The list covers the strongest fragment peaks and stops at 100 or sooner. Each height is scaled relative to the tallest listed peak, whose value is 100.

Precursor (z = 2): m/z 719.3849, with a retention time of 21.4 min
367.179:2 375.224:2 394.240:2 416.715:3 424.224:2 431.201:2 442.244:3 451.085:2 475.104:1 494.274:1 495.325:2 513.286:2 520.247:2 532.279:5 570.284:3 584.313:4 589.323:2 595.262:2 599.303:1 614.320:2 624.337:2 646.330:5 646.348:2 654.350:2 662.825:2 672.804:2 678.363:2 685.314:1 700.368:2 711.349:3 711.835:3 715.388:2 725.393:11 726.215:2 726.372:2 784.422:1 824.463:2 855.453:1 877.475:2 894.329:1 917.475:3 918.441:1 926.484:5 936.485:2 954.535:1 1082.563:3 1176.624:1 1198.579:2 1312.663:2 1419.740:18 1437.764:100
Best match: KLDEQVAAAHLDK - 0.99
Modified residues: none; Monoisotopic mass: 1436.7623 Da; Precursor mass error: -4.9 ppm; Explained intensity: 60%; Backbone bonds with an ion: 8 of 12; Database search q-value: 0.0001; Observed mass: 1436.755 Da; Residues whose order the peaks leave open: K1-Q5
Annotation:
| m/z | ion |
|---|---|
| 375.224 | y3 |
| 654.350 | y6 |
| 725.393 | y7 |
| 824.463 | y8 |
| 614.320 | b5 |
| 784.422 | b7 |
| 855.453 | b8 |
| 926.484 | b9 |
| 532.279 | b10++ |
| 1176.624 | b11 |
| 646.330 | b12++ |
| 494.274 | y4-H2O |
| 1437.764 | precursor |

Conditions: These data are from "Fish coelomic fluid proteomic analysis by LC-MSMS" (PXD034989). The digesting enzyme was trypsin. The instrument was timsTOF Pro.